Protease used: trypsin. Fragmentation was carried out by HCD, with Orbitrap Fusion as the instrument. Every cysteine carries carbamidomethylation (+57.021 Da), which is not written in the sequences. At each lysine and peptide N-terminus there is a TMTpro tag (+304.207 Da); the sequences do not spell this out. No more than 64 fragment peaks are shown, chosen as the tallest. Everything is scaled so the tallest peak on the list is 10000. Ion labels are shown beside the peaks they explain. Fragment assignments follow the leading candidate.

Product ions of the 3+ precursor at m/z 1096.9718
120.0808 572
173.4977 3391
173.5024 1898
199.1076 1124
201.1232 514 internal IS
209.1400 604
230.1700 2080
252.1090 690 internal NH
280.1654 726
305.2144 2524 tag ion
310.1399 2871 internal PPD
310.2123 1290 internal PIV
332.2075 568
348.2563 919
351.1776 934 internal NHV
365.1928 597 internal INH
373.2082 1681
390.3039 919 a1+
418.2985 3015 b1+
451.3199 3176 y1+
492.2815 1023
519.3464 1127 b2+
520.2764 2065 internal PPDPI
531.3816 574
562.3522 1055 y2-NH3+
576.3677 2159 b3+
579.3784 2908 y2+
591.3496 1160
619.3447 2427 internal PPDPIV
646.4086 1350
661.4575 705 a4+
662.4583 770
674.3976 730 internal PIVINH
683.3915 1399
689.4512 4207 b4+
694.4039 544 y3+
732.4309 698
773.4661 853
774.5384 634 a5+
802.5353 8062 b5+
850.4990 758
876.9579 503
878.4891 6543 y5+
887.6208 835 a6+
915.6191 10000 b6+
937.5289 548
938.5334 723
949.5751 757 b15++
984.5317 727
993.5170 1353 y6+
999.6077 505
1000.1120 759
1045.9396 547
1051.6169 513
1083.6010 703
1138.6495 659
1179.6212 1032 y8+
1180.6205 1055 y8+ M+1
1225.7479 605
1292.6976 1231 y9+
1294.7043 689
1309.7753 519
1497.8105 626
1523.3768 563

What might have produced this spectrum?
LTGLLLPPDPIVINHVISVDPSDQK - confident, 99%

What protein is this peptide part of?
SWI/SNF related, matrix associated, actin dependent regulator of chromatin, subfamily d, member 3 (Smarcd3, A0A8I5ZQQ2), residues 341 to 365.

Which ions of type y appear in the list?
y1, y2, y3, y5, y6, y8 and y9.

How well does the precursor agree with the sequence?
The m/z calculates to 1096.9736, so the error is -1.7 ppm.

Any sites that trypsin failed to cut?
There are none.